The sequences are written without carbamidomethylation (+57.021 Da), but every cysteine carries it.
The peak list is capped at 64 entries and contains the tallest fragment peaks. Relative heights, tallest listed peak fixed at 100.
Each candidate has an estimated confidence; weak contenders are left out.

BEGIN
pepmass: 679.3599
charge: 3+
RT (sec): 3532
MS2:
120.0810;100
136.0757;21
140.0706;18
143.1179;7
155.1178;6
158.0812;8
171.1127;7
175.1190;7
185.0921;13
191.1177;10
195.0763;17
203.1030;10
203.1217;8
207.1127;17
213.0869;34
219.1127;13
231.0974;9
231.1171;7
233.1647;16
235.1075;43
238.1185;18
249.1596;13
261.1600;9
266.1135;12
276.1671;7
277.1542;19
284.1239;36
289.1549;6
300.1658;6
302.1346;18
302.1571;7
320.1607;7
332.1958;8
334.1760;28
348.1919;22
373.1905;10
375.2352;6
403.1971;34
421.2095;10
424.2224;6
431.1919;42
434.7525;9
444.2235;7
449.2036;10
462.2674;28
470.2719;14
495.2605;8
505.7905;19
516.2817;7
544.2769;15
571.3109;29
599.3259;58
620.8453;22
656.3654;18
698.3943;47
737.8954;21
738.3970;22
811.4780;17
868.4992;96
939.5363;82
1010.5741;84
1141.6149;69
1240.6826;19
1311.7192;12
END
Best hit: ETAFIYAVMAAGLVHSVTR
Estimated confidence: 0.99
Chemical formula: C92H146N24O26S
Theoretical neutral mass: 2035.0561 Da
Matched intensity: 89%
Precursor neutral mass: 2035.058 Da
Peak annotations: 175.1190 y1, 276.1671 y2, 375.2352 y3, 462.2674 y4, 599.3259 y5, 300.1658 y5(2+), 698.3943 y6, 811.4780 y7, 868.4992 y8, 434.7525 y8(2+), 939.5363 y9, 470.2719 y9(2+), 1010.5741 y10, 505.7905 y10(2+), 1141.6149 y11, 571.3109 y11(2+), 1240.6826 y12, 620.8453 y12(2+), 1311.7192 y13, 656.3654 y13(2+), 737.8954 y14(2+), 231.0974 b2, 302.1346 b3, 449.2036 b4, 213.0869 b2-H2O, 284.1239 b3-H2O, 431.1919 b4-H2O, 544.2769 b5-H2O, 203.1030 a2, 421.2095 a4, 143.1179 internal AV-CO, 171.1127 internal AV, 191.1177 internal AF-CO, 203.1217 internal VM-CO, 207.1127 internal YA-CO, 219.1127 internal AF, 231.1171 internal VM, 233.1647 internal FI-CO, 235.1075 internal YA, 249.1596 internal IY-CO, 261.1600 internal FI, 277.1542 internal IY, 320.1607 internal TAF, 332.1958 internal AFI, 334.1760 internal YAV, 348.1919 internal IYA, 373.1905 internal AVMA, 424.2224 internal FIY, 495.2605 internal AFIY, 120.0810 F immonium, 136.0757 Y immonium, 738.3970 y14(2+) isotope

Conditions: Species sampled: Homo sapiens. Proteolytic enzyme: trypsin. Fragmentation method: HCD.